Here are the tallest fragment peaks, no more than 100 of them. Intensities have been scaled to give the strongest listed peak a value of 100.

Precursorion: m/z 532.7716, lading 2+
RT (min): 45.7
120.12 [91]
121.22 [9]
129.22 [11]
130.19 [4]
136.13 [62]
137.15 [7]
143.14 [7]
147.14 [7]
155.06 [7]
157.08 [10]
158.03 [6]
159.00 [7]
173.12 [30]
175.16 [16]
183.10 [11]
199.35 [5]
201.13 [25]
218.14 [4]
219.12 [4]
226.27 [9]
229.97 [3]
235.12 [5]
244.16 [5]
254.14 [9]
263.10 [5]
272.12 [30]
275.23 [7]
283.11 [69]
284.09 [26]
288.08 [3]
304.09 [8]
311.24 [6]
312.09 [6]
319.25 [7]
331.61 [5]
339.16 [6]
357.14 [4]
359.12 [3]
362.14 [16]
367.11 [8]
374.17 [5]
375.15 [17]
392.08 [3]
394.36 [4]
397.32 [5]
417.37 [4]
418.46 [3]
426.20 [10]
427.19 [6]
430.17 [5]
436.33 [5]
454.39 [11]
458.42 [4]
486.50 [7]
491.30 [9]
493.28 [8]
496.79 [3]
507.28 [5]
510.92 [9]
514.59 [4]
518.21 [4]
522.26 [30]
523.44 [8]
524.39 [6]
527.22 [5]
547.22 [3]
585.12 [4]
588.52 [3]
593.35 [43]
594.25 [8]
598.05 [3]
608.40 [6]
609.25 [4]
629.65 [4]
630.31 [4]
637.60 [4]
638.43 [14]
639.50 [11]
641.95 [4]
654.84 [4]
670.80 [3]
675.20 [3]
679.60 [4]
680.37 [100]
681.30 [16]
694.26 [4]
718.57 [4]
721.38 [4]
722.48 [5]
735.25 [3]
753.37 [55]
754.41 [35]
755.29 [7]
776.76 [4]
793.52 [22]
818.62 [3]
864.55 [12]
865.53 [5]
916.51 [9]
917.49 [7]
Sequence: EAALSAFAER, 99%
Modifications: none
Theoretical neutral mass: 1063.5298 Da
Share of listed intensity explained: 42%
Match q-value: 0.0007
Observed mass: 1063.529 Da
Residues whose order the peaks leave open: E1-A2, A8-E9
Explained peaks: 120.12 is F immonium | 157.08 is y1-18 | 173.12 is a2 | 175.16 is y1 | 183.10 is b2-18 | 201.13 is b2 | 244.16 is a3 | 254.14 is b3-18 | 272.12 is b3 | 375.15 is y3 | 522.26 is y4 | 523.44 is y4+i | 593.35 is y5 | 594.25 is y5+i | 680.37 is y6 | 681.30 is y6+i | 793.52 is y7 | 864.55 is y8 | 865.53 is y8+i

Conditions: The sample was obtained from Methylorubrum extorquens PA1. The sample: strain: PA1; material: bacterial cells. enzyme=trypsin. MS2 spectra: HCD, acquired on Orbitrap Fusion. Fragments were measured at unit resolution, so match them within 0.5 m/z.